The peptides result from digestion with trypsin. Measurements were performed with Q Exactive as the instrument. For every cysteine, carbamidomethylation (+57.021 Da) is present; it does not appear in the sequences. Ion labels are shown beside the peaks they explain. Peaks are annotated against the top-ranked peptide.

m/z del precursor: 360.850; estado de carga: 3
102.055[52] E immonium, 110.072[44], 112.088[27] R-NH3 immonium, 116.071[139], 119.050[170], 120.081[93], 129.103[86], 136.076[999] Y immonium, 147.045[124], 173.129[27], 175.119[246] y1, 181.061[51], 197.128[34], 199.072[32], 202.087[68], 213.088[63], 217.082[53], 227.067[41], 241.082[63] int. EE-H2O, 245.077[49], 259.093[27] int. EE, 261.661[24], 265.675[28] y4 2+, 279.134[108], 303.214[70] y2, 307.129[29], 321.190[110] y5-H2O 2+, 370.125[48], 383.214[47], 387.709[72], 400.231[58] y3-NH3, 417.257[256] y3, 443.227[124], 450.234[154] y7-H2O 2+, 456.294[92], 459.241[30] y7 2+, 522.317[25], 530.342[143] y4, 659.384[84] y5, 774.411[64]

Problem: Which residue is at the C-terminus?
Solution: Arginine, symbol R.

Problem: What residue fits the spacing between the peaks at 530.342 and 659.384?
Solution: Observed difference: 129.042. Matching residue: glutamate (E). Residue mass: 129.043.

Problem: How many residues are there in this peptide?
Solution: 8 residues.

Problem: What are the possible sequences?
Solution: YEEEINKR
Confidence: secure
Lower-ranked matches: none close